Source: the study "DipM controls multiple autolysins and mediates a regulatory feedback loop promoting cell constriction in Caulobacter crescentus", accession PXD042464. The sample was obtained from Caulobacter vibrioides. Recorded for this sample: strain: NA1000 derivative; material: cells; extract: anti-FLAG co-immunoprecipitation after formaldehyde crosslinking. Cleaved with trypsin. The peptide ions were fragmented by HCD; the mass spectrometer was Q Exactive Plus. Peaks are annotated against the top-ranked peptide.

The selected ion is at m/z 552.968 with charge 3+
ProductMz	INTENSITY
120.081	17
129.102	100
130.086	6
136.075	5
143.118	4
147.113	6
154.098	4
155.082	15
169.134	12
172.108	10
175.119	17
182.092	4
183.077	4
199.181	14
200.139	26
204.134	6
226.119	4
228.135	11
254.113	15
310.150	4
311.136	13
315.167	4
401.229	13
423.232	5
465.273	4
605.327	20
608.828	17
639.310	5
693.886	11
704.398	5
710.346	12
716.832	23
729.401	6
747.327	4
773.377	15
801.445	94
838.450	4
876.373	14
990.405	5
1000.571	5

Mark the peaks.
175.119 y1, 605.327 y5, 704.398 y6, 801.445 y7, 401.229 y7++, 465.273 y8++, 1000.571 y9, 608.828 y11++, 693.886 y13++, 729.401 y14++, 182.092 b2-H2O, 183.077 b2-NH3, 254.113 b3-NH3, 310.150 b4-H2O, 311.136 b4-NH3, 423.232 b5-H2O, 639.310 b7-H2O, 710.346 b8-H2O, 838.450 b9-H2O, 172.108 a2, 200.139 AK internal

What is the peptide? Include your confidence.
QAAGLSEAKPVSTIER
Chance of being right: 99%

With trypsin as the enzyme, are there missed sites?
No missed sites.